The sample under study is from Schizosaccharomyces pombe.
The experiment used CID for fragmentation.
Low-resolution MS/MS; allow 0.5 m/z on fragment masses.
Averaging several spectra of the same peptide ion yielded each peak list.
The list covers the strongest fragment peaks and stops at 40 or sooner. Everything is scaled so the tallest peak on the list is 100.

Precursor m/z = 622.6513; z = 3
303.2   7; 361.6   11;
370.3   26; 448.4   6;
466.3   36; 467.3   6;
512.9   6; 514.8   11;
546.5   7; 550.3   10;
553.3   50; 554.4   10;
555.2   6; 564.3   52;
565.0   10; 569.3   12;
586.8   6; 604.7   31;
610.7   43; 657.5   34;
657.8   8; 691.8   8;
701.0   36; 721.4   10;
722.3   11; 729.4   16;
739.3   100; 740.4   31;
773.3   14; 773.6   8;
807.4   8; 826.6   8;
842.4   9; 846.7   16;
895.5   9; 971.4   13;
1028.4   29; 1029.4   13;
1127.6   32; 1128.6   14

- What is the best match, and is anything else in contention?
  1. LTTQDGLLEGVWSYQR | 99%

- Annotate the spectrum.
  303.2 y2, 370.3 y5(2+), 466.3 y3, 467.3 y3 M+1, 512.9 y8(2+), 514.8 b10(2+), 553.3 y4, 554.4 y4 M+1, 564.3 b11(2+), 569.3 y9(2+), 657.5 b12(2+), 691.8 b13-H2O(2+), 701.0 b13(2+), 721.4 y5-H2O, 722.3 y5-NH3, 729.4 b7, 739.3 y5, 740.4 y5 M+1, 773.3 b14-H2O(2+), 826.6 y14(2+), 842.4 b8, 846.7 b15(2+), 895.5 y7, 971.4 b9, 1028.4 b10, 1029.4 b10 M+1, 1127.6 b11, 1128.6 b11 M+1

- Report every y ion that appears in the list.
  y2, y3, y4, y5, y7, y8, y9 and y14.